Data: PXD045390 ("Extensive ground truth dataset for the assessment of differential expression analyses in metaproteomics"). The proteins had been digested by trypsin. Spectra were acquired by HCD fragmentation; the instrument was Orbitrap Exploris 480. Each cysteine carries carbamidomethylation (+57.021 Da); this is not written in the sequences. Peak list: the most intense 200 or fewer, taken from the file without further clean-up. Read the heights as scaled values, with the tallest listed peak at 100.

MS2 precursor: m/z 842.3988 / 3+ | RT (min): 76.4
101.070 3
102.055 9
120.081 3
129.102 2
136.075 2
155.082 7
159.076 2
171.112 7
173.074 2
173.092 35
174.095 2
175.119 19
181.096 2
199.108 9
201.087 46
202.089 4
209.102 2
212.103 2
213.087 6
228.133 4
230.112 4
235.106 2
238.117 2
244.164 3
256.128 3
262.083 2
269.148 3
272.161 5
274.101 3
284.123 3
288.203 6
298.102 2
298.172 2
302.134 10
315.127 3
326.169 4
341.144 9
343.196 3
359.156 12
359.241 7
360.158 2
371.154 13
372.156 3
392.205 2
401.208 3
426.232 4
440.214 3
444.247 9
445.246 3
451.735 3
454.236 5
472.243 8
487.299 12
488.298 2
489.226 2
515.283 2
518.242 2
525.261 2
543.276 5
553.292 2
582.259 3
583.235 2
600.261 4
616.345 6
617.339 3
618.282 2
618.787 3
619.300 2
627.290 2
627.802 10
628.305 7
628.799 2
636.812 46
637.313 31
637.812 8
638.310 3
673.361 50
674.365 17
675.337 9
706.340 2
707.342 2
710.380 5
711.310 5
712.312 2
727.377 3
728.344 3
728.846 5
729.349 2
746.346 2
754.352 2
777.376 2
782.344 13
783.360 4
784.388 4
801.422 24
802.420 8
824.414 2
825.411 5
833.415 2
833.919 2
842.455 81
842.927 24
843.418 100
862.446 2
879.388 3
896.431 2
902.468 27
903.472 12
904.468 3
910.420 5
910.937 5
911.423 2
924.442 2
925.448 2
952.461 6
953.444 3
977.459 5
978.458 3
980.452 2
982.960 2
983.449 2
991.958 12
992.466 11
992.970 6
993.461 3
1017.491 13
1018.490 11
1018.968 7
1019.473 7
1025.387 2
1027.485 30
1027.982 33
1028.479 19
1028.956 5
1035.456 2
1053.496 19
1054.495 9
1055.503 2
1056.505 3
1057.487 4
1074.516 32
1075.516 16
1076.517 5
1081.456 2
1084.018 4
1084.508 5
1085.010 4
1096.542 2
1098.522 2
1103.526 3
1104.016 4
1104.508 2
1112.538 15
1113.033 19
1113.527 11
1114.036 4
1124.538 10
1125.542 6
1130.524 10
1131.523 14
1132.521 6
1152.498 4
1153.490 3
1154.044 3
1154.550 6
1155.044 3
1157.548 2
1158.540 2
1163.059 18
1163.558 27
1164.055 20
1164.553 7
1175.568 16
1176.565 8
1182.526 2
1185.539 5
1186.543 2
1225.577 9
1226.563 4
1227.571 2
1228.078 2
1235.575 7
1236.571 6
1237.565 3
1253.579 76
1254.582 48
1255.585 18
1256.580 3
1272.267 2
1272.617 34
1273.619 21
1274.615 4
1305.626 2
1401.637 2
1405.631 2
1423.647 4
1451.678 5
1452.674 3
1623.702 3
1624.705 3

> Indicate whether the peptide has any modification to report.
None to report.

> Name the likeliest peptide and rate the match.
1) AETGIAYRDFEPTGDTQGEQAIR 0.99

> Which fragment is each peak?
- 175.119: y1
- 288.203: y2
- 359.241: y3
- 487.299: y4
- 616.345: y5
- 673.361: y6
- 801.422: y7
- 401.208: y7^2
- 902.468: y8
- 451.735: y8^2
- 1017.491: y9
- 1074.516: y10
- 1175.568: y11
- 1272.617: y12
- 636.812: y12^2
- 1401.637: y13
- 910.420: y16^2
- 991.958: y17^2
- 1027.485: y18^2
- 1084.018: y19^2
- 1112.538: y20^2
- 1163.059: y21^2
- 201.087: b2
- 302.134: b3
- 359.156: b4
- 472.243: b5
- 543.276: b6
- 706.340: b7
- 862.446: b8
- 977.459: b9
- 1124.538: b10
- 1253.579: b11
- 627.290: b11^2
- 1451.678: b13
- 1623.702: b15
- 784.388: y7-NH3
- 392.205: y7-H2O^2
- 1056.505: y10-H2O
- 1057.487: y10-NH3
- 1157.548: y11-H2O
- 1158.540: y11-NH3
- 627.802: y12-H2O^2
- 982.960: y17-H2O^2
- 983.449: y17-NH3^2
- 1018.968: y18-NH3^2
- 1103.526: y20-H2O^2
- 1154.044: y21-H2O^2
- 1154.550: y21-NH3^2
- 284.123: b3-H2O
- 341.144: b4-H2O
- 454.236: b5-H2O
- 525.261: b6-H2O
- 1235.575: b11-H2O
- 618.282: b11-H2O^2
- 618.787: b11-NH3^2
- 746.346: b14-NH3^2
- 173.092: a2
- 444.247: a5
- 515.283: a6
- 1096.542: a10
- 1225.577: a11
- 159.076: TG internal
- 171.112: GI internal
- 181.096: PT-H2O internal
- 199.108: PT internal
- 212.103: TQ-H2O internal
- 230.112: TQ internal
- 235.106: AY internal
- 238.117: PTG-H2O internal
- 256.128: PTG internal
- 272.161: TGI internal
- 274.101: TGD internal
- 315.127: QGE internal
- 343.196: TGIA internal
- 371.154: PTGD internal
- 600.261: PTGDTQ internal
- 101.070: imm(Q)
- 102.055: imm(E)
- 120.081: imm(F)
- 136.075: imm(Y)
- 174.095: a2 M+1
- 202.089: b2 M+1
- 360.158: b4 M+1
- 372.156: PTGD internal M+1
- 445.246: a5 M+1
- 488.298: y4 M+1
- 628.305: y12-H2O^2 M+1
- 637.313: y12^2 M+1
- 637.812: y12^2 M+2
- 638.310: y12^2 M+3
- 674.365: y6 M+1
- 707.342: b7 M+1
- 802.420: y7 M+1
- 903.472: y8 M+1
- 904.468: y8 M+2
- 978.458: b9 M+1
- 992.466: y17^2 M+1
- 992.970: y17^2 M+2
- 1018.490: y9 M+1
- 1019.473: y18-NH3^2 M+1
- 1027.982: y18^2 M+1
- 1028.479: y18^2 M+2
- 1075.516: y10 M+1
- 1076.517: y10 M+2
- 1113.033: y20^2 M+1
- 1113.527: y20^2 M+2
- 1114.036: y20^2 M+3
- 1125.542: b10 M+1
- 1155.044: y21-NH3^2 M+1
- 1163.558: y21^2 M+1
- 1164.055: y21^2 M+2
- 1164.553: y21^2 M+3
- 1176.565: y11 M+1
- 1236.571: b11-H2O M+1
- 1237.565: b11-H2O M+2
- 1254.582: b11 M+1
- 1255.585: b11 M+2
- 1256.580: b11 M+3
- 1273.619: y12 M+1
- 1274.615: y12 M+2
- 1452.674: b13 M+1
- 1624.705: b15 M+1

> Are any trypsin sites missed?
Yes; the enzyme missed 1, after R8.

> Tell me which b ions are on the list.
b2, b3, b4, b5, b6, b7, b8, b9, b10, b11, b13 and b15.

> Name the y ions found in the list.
y1, y2, y3, y4, y5, y6, y7, y8, y9, y10, y11, y12, y13, y16, y17, y18, y19, y20 and y21.

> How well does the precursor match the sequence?
Expected m/z 842.4016; deviation -3.3 ppm.